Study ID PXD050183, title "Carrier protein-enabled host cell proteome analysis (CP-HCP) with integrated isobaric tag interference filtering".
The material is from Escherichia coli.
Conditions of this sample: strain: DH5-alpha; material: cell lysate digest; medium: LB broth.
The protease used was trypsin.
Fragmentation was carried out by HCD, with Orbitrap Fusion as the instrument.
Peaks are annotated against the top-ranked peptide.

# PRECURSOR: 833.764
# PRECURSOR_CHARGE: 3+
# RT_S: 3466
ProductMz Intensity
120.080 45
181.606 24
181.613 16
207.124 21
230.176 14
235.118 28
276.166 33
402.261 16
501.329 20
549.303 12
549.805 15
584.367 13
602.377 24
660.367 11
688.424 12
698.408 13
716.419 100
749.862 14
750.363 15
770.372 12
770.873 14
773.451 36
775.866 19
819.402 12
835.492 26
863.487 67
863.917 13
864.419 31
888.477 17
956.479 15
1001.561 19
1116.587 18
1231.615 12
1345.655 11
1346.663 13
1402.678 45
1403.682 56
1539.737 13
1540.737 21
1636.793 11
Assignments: 276.166 y2, 660.367 y6, 773.451 y7, 888.477 y8, 1001.561 y9, 1116.587 y10, 1231.615 y11, 1345.655 y12, 1402.678 y13, 1539.737 y14, 770.372 y14 2+, 1636.793 y15, 716.419 b5, 863.487 b6, 549.303 b8 2+, 749.862 b12 2+, 863.917 b14 2+, 698.408 b5-H2O, 835.492 a6, 207.124 PH-CO internal, 235.118 PH internal, 120.080 imm(F), 549.805 b8 2+ M+1, 750.363 b12 2+ M+1, 770.873 y14 2+ M+1, 1346.663 y12 M+1, 1403.682 y13 M+1, 1540.737 y14 M+1
Best hit: (+229.16)-ATVTNFPHGNDDIDIALAETR
Match probability: 0.99
PTMs: a TMT 6/10/11-plex tag on the N-terminus | Chemical formula: C105[13C]4H172N29[15N]O37 | Calculated mass: 2498.2604 Da | Intensity explained: 77% | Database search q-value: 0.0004 | Protein match: Deoxyribose-phosphate aldolase (deoC, P0A6L0) | Position in protein: 71-91 | Organism: Escherichia coli | Neutral mass: 2498.270 Da | Termini: one end was not made by the enzyme | Order not fixed by the main ion series: A1-N5, A16-E19, T20-R21